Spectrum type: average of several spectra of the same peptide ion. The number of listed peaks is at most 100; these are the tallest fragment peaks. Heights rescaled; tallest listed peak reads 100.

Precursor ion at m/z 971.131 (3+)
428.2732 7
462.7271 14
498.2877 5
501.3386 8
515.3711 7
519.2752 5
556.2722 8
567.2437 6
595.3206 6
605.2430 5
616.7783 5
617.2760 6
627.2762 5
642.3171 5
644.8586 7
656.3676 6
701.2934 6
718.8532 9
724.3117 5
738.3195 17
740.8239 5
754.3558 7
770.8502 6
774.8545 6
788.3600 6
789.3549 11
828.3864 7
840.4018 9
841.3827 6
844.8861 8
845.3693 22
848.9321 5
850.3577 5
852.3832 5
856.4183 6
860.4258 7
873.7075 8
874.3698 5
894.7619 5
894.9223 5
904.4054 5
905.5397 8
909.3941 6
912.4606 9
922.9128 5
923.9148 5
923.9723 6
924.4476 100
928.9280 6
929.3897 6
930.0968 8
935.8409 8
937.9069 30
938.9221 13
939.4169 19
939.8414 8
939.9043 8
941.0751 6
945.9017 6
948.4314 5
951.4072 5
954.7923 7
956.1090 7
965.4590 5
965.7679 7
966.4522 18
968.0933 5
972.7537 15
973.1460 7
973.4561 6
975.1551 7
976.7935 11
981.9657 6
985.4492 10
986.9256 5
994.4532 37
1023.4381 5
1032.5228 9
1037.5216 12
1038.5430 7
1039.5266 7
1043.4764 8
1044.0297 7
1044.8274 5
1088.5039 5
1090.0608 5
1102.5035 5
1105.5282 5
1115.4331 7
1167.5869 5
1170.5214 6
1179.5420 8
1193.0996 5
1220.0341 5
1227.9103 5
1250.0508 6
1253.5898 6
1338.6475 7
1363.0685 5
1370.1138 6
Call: SGRPSYSDPWVDQVNWLPGDVFYAR
Est. probability: 0.90
Next best: none in contention
Intensity explained: 35%
Marked peaks: 462.7271 (y8^2) | 519.2752 (y9^2) | 556.2722 (y4) | 567.2437 (b10^2) | 616.7783 (b11^2) | 617.2760 (b11^2 13C) | 718.8532 (y12^2) | 738.3195 (b13^2) | 840.4018 (y14^2) | 844.8861 (b15^2) | 850.3577 (b8) | 924.4476 (y8) | 928.9280 (b16-H2O^2) | 929.3897 (b9-H2O) | 937.9069 (b16^2) | 965.4590 (parent-NH3^3) | 985.4492 (b17-H2O^2) | 994.4532 (b17^2) | 1037.5216 (y9)

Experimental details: The biological material was derived from Zea mays. Spectra were acquired by CID fragmentation.